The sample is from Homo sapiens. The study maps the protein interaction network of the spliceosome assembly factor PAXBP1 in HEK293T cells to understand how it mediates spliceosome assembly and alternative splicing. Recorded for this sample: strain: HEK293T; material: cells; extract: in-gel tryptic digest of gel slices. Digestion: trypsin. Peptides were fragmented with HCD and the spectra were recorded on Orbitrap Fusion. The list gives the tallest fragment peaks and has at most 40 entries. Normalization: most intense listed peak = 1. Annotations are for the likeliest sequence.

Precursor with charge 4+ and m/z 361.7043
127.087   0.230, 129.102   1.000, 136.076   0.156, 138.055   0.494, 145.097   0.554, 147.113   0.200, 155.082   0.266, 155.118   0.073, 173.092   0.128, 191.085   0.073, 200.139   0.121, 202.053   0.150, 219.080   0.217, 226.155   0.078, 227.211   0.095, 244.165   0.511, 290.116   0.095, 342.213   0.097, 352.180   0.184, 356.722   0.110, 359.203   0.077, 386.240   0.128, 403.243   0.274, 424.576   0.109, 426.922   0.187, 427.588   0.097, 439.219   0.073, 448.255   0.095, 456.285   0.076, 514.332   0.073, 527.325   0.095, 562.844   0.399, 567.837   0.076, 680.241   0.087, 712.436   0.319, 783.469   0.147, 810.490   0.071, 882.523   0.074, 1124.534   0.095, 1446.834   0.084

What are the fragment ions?
ion	m/z
y1 +K	147.11
y2 +P	244.17
y4 +AA	386.24
y5 +K	514.33
y7 +PT	712.44
y7++	356.72
y8 +A	783.47
y9++ +K	456.29
y11++ +AA	527.33
y12++ +A	562.84
y13+++ +M[Oxidation]	424.58
y14+++ +A	448.26
b2 +TA	173.09
y1-H2O	129.10
y2-H2O	226.16
b2-H2O	155.08
a2	145.10
internal-AM[Oxidation]-CO	191.09
internal-AK	200.14
internal-AM[Oxidation]	219.08
internal-AM[Oxidation]A	290.12
internal-AAAK	342.21

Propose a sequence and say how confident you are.
TAM[Oxidation]AAAKAPTKAAPK
Reliability: 99%
Next best: nothing close

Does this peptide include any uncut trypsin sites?
Cleavage was missed after K7 and K11, for a total of 2.

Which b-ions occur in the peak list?
b2.

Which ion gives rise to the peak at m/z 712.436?
The ion y7 accounts for m/z 712.436: the last 7 residues (PTKAAPK), charge 1+.

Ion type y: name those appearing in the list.
y1, y2, y4, y5, y7, y8, y9, y11, y12, y13 and y14.